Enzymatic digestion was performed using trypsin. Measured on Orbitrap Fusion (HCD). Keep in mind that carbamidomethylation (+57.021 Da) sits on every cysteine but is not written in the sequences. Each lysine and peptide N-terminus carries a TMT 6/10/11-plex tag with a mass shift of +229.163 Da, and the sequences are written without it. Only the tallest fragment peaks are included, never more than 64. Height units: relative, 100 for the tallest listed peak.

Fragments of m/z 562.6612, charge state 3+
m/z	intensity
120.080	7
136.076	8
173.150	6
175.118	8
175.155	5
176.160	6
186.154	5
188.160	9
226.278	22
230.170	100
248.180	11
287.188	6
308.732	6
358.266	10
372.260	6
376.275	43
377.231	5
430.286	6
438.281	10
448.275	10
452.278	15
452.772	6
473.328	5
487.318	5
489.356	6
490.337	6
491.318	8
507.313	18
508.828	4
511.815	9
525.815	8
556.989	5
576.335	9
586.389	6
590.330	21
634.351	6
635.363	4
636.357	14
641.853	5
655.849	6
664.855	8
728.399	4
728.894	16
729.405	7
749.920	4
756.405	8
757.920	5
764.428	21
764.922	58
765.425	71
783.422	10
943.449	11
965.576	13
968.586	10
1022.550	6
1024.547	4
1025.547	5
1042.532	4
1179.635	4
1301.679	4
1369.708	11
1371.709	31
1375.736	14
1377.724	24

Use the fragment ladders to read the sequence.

The 3+ precursor at m/z 562.6612 corresponds to a neutral mass of 1684.962 Da.

y ladder, read from the C-terminal end, beginning with water plus a proton (19.018):
y1 376.275: +357.257 = K(+229.16)
y2 507.313: +131.038 = M
y3 636.357: +129.044 = E
y4 783.422: +147.065 = F
y5 943.449: +160.027 = C(+57.02)
y6 1042.532: +99.083 = V
From the final y ion to the whole peptide (MH+): 643.44 = a gap that could be G + K(+229.16), after taking off the terminal +229.16

These singly charged ions give only part of the sequence: [643.44]VCFEMK.

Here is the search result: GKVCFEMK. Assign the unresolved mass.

643.44 Da is [TMT6plex]-GK[TMT6plex], whose residues add up to 643.442.
Its calculated mass is 1684.961 Da, and the precursor gives 1684.962.

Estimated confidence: very strong
Fragment assignments:
376.275	y1 +K
507.313	y2 +M
636.357	y3 +E
783.422	y4 +F
943.449	y5 +C
1042.532	y6 +V
287.188	b1 +G
372.260	b3^2 +KV
452.278	b4^2 +C
525.815	b5^2 +F
1179.635	b6 +E
590.330	b6^2
655.849	b7^2 +M
358.266	y1-H2O
765.425	y4-H2O
556.989	prec-NH3^3
764.428	KVCF internal
120.080	immonium F
230.170	tag ion